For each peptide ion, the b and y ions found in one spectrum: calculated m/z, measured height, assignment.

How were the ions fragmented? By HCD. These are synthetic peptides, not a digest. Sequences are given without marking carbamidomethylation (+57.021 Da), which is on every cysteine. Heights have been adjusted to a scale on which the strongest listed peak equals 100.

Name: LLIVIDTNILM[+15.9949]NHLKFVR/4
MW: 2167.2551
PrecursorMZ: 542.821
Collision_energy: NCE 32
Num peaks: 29
175.119 15 y1
227.175 79 b2
274.187 5 y2
340.259 23 b3
391.890 4 y9+++
400.250 4 y6++
421.256 14 y3
439.328 18 b4
457.272 9 y7++
501.282 4 y12+++
530.790 42 y8++
549.351 13 y4
552.412 6 b5
577.319 5 y14+++
587.332 100 y9++
643.874 38 y10++
662.435 9 y5
667.439 5 b6
700.895 29 y11++
751.419 30 y12++
799.494 8 y6
808.932 65 y13++
865.475 74 y14++
874.511 2 b15++
882.529 4 b8
913.537 8 y7
915.009 19 y15++
1060.572 4 y8
1173.656 5 y9

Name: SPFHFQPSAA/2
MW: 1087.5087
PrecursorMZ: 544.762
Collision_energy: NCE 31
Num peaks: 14
161.092 29 y2
185.092 19 b2
248.124 5 y3
345.177 38 y4
372.677 18 b6++
421.203 10 b7++
464.719 9 b8++
469.219 17 b4
500.238 5 b9++
616.288 23 b5
744.346 100 b6
841.399 4 b7
928.431 13 b8
999.468 4 b9

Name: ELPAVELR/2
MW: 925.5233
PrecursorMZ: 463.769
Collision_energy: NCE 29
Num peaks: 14
175.119 2 y1
243.134 5 b2
258.661 1 y4++
288.203 8 y2
294.179 1 y5++
340.187 1 b3
342.706 100 y6++
399.248 1 y7++
411.224 1 b4
417.246 9 y3
510.292 1 b5
516.314 19 y4
587.351 21 y5
684.404 46 y6

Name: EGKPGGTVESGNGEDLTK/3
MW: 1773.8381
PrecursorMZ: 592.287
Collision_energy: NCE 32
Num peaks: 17
147.113 43 y1
187.071 13 b2
248.160 53 y2
361.245 30 y3
412.219 21 b4
476.271 46 y4
526.262 12 b6
557.262 9 b12++
605.314 12 y5
627.310 47 b7
662.336 80 y6
726.378 43 b8
776.378 36 y7
833.400 65 y8
855.421 14 b9
920.432 100 y9
1049.475 34 y10

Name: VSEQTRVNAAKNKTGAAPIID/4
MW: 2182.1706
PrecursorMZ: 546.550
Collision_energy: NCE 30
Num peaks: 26
134.045 92 y1
187.108 32 b2
247.129 53 y2
351.182 3 b6++
400.717 4 b7++
444.209 4 b4
457.738 9 b8++
476.264 2 b13+++
493.257 10 b9++
528.775 5 b10++
545.257 2 b5
576.311 23 b17+++
592.823 2 b11++
599.340 40 y6
608.662 100 b18+++
646.357 66 b19+++
684.052 6 b20+++
701.358 4 b6
764.416 3 b14++
800.426 7 b7
828.445 5 b16++
863.963 51 b17++
912.490 3 b18++
969.032 29 b19++
985.506 3 b9
1056.543 4 b10

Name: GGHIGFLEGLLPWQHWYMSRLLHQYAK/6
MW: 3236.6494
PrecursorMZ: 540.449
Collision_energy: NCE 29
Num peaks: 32
147.113 4 y1
218.150 2 y2
252.109 3 b3
285.145 1 b6++
341.687 3 b7++
365.193 4 b4
381.213 1 y3
406.208 2 b8++
422.215 5 b5
434.719 1 b9++
491.261 2 b10++
532.610 1 y12+++
558.320 1 y9++
569.283 33 b6
578.296 4 y13+++
620.982 2 y14+++
623.840 4 y10++
682.367 18 b7
683.009 7 y15+++
705.372 7 y11++
715.360 100 y16+++
753.054 14 y17+++
753.399 16 b14++
798.411 4 y12++
809.756 1 y19+++
811.410 2 b8
866.941 7 y13++
868.431 5 b9
930.970 6 y14++
981.515 2 b10
1024.010 2 y15++
1072.536 1 y16++